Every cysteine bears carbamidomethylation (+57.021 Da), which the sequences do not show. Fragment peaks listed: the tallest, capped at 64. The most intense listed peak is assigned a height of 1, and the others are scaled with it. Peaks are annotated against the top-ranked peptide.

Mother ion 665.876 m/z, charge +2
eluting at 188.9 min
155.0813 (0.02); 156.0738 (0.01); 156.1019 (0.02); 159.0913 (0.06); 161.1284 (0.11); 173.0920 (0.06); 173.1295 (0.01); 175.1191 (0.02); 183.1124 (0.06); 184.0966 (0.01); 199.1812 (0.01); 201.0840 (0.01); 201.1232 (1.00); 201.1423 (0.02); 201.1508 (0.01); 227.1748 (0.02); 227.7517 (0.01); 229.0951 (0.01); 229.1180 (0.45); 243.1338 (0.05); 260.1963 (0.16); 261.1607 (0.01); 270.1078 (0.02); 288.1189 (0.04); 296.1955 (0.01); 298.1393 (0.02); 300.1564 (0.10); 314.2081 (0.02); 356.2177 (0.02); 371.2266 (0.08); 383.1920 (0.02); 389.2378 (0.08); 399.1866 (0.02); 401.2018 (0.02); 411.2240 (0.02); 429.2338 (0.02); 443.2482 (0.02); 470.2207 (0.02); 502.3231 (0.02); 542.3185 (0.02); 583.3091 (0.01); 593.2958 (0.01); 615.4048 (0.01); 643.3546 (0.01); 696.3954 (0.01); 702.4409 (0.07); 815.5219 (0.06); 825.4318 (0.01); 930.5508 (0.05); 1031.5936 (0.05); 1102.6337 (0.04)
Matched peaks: no assignments
Sequence: no confident match
Precursor neutral mass: 1329.737 Da

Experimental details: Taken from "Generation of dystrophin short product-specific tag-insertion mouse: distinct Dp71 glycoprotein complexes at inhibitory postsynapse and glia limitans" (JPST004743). The biological source of the sample is Mus musculus. Digestion was done with trypsin. Instrument: Q Exactive (fragmentation by HCD).